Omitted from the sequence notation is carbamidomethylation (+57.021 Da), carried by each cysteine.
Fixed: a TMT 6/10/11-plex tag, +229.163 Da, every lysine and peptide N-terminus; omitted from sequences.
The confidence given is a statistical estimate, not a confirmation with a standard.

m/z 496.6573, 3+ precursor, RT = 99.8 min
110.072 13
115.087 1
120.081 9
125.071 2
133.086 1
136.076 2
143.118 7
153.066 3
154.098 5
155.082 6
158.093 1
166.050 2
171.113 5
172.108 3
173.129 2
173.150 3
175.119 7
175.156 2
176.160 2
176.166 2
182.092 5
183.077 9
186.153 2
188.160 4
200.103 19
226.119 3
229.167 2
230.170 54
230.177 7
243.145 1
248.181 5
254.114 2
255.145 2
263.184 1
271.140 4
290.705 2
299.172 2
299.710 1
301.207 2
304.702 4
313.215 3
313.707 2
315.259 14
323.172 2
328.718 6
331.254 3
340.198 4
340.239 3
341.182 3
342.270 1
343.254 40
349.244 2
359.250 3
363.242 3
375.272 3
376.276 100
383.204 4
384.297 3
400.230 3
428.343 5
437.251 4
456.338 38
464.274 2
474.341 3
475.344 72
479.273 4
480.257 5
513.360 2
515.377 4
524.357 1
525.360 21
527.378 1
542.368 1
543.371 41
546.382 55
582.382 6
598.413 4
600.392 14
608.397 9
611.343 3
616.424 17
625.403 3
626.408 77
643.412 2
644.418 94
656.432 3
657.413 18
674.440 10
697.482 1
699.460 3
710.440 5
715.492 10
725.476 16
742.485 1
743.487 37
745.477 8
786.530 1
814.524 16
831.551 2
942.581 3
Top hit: LLSTVAQAVK [secure, 99%]
Modifications: only the fixed ones; Molecular formula: C62[13C]8H124N14[15N]2O18; Calculated mass: 1486.9489 Da; Error: +0.8 ppm; Backbone bonds with an ion: 9 of 9; Source protein: Protein disulfide-isomerase A5 (PDIA5, Q14554); Protein positions: 66-75; Neutral mass: 1486.950 Da
Peaks accounted for:
376.276: y1+
475.344: y2+
546.382: y3+
674.440: y4+
745.477: y5+
343.254: b1+
456.338: b2+
543.371: b3+
644.418: b4+
743.487: b5+
814.524: b6+
942.581: b7+
359.250: y1-NH3+
656.432: y4-H2O+
657.413: y4-NH3+
525.360: b3-H2O+
626.408: b4-H2O+
725.476: b5-H2O+
315.259: a1+
428.343: a2+
515.377: a3+
616.424: a4+
715.492: a5+
786.530: a6+
143.118: internal VA-CO
171.113: internal VA
172.108: internal AQ-CO
200.103: internal AQ
271.140: internal AQA
299.172: internal VAQ
230.170: whole tag

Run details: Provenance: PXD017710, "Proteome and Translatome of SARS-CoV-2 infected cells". The sample was prepared from Homo sapiens. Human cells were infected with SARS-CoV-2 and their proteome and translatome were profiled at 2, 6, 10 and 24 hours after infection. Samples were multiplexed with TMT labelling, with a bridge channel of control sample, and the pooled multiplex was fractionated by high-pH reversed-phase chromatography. Conditions of this sample: run type: fraction series; material: cells; fraction: 8. Proteins were cut into peptides with trypsin. MS2 spectra: HCD, acquired on Q Exactive HF.